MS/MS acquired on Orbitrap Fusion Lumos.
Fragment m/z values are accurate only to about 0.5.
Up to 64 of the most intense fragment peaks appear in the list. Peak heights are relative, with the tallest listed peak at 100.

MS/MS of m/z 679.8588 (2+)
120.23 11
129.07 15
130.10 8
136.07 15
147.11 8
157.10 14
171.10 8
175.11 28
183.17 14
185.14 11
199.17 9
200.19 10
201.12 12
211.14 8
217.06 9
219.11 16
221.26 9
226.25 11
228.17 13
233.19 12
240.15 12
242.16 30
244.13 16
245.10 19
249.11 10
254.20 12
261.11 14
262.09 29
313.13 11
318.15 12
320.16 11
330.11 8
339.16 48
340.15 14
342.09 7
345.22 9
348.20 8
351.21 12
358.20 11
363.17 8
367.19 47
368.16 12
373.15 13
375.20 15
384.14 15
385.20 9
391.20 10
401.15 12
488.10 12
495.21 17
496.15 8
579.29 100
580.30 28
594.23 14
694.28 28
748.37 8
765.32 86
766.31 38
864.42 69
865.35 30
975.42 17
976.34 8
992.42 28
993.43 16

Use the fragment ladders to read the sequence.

The precursor at m/z 679.8588, charge 2+, has a neutral mass of 1357.703 Da.

y series, C-terminal residue first, counted from water plus a proton (19.018):
y1 175.11: +156.09 = R
y2 262.09: +86.98 = S
y3 375.20: +113.11 = L/I
y5 579.29: +204.09 = a gap that fits C + T, or F + G, or G + M(+15.99) (order open)
y6 694.28: +114.99 = D
y7 765.32: +71.04 = A
y8 864.42: +99.10 = V
y9 992.42: +128.00 = K/Q
From: last y ion; to: whole peptide (MH+); difference: 366.29 = a gap, left open

Take a proton (1.007) as the start and read the b series from the N-terminus:
b(n) 183.17: +182.16 = a gap, left open
b(n) 254.20: +71.03 = A
b(n) 367.19: +112.99 = L/I
b(n) 495.21: +128.02 = K/Q
b(n) 594.23: +99.02 = V

Partial sequence: {182.16}AL(K/Q)VAD{204.09}LSR. L is written for L/I.

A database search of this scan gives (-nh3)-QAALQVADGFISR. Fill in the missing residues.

Gap 182.16 -> (-nh3)-QA (182.069)
Gap 204.09 -> GF (204.090)
The peptide's calculated mass is 1357.699 Da.

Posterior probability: 0.99
Fragment annotation: y1-H2O 157.10 | y1 175.11 | b2 183.17 | y2-H2O 244.13 | y2-NH3 245.10 | b3 254.20 | y2 262.09 | a4 339.16 | y3-NH3 358.20 | b4 367.19 | b4 M+1 368.16 | y3 375.20 | b5 495.21 | b5 M+1 496.15 | y5 579.29 | y5 M+1 580.30 | b6 594.23 | y6 694.28 | y7-NH3 748.37 | y7 765.32 | y7 M+1 766.31 | y8 864.42 | y8 M+1 865.35 | y9-NH3 975.42 | y9-NH3 M+1 976.34 | y9 992.42 | y9 M+1 993.43